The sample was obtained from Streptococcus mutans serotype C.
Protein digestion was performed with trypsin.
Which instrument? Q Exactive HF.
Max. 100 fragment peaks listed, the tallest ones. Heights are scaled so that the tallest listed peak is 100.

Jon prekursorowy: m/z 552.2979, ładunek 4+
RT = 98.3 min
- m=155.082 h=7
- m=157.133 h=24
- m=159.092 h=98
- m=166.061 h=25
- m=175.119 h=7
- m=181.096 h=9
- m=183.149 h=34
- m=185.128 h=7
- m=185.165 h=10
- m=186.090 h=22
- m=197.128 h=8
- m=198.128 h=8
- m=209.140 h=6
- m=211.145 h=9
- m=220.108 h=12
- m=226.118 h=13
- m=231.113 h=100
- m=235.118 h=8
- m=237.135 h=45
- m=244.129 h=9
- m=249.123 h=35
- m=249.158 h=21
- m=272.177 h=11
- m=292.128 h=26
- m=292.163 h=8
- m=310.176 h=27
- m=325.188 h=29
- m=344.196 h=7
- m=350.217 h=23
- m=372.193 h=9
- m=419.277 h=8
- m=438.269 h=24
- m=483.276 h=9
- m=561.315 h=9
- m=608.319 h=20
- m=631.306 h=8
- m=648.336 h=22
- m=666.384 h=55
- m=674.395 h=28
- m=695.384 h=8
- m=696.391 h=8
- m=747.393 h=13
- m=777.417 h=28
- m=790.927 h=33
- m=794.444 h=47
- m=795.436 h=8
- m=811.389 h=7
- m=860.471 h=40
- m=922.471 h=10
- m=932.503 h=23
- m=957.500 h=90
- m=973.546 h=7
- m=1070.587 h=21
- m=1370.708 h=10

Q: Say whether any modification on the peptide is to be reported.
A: No, none to report.

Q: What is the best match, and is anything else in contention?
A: EFIVHPINWLYQIDKYK
P(correct): 99%
Not ruled out: none

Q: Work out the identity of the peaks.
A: imm(W) (159.092); y7 (957.500); y5 (666.384); y6 (794.444); int(VH) (237.135); a2 (249.123); int(PI-CO) (183.149); y12++ (790.927); int(PIN) (325.188); y6-NH3 (777.417); y2 (310.176); int(YQ) (292.128); y3 (438.269); int(IVH) (350.217); b8-H2O (932.503); y8 (1070.587); b5-H2O (608.319); y10 (1370.708); b3-H2O (372.193); int(PI) (211.145); int(DK) (244.129); int(HP) (235.118); y2-H2O (292.163); int(VH-CO) (209.140)

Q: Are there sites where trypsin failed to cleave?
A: The count is 1, after K15.

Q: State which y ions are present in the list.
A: y2, y3, y5, y6, y7, y8, y10 and y12.

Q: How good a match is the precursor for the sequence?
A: That is an error of +0.1 ppm, since the calculated m/z is 552.2978.

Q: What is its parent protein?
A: Peptide synthetase (SMU_1345c, Q8DTJ2), residues 222 to 238.